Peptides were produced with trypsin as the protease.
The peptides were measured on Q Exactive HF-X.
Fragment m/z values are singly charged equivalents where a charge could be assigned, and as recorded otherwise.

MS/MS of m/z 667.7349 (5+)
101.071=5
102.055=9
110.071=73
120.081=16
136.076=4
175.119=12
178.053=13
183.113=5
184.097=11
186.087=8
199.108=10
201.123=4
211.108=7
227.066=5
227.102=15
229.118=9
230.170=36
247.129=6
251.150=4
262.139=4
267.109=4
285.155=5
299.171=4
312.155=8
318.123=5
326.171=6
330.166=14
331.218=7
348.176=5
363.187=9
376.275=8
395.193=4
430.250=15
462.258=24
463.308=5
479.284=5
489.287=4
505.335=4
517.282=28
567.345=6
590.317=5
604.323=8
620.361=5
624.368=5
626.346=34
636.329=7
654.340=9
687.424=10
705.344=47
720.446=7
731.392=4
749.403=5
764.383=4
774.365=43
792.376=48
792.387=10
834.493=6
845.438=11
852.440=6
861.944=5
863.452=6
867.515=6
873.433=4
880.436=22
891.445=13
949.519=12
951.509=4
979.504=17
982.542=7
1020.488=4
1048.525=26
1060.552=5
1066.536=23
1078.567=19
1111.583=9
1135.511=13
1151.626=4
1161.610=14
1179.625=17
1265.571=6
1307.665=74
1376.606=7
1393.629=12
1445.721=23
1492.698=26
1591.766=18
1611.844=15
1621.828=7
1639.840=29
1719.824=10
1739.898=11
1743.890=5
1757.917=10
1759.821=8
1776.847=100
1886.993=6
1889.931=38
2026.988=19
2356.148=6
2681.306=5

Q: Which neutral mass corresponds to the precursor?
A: It comes to 3333.638 Da, via (m/z − 1.00728) × 5.

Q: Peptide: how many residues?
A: The peptide has 27 residues.

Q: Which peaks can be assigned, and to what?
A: 175.119: y1, 604.323: y5, 1265.571: y10, 1393.629: y11, 1492.698: y12, 1591.766: y13, 1719.824: y14, 1776.847: y15, 1889.931: y16, 2026.988: y17, 2356.148: y20, 2681.306: y23, 430.250: b2, 517.282: b3, 654.340: b4, 880.436: b6, 979.504: b7, 1066.536: b8, 1179.625: b9, 590.317: b9^2, 1445.721: b11, 1743.890: b14, 318.123: y2-17, 1376.606: y11-17, 1759.821: y15-17, 636.329: b4-18, 1048.525: b8-18, 1161.610: b9-18, 489.287: a3, 626.346: a4, 852.440: a6, 951.509: a7, 1151.626: a9, 183.113: int. SI-18, 186.087: int. GQ, 199.108: int. PE-28, 201.123: int. SI, 211.108: int. EV-18, 227.102: int. PE, 229.118: int. EV, 251.150: int. HL, 267.109: int. EH, 285.155: int. GQV, 299.171: int. LGQ, 312.155: int. SIE-18, 326.171: int. PEV, 330.166: int. SIE, 101.071: Q immonium, 102.055: E immonium, 110.071: H immonium, 230.170: intact tag

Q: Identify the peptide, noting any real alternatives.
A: [+229.1629]-AESHPEVSIEHLGQVVQC[+57.0215]SREEGLVC[+57.0215]R
Certainty: 99%

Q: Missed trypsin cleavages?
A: 1, on the C-terminal side of R20.

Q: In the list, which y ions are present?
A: y1, y5, y10, y11, y12, y13, y14, y15, y16, y17, y20 and y23.

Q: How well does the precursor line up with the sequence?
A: The calculated value is m/z 667.7352, and the resulting error is -0.5 ppm.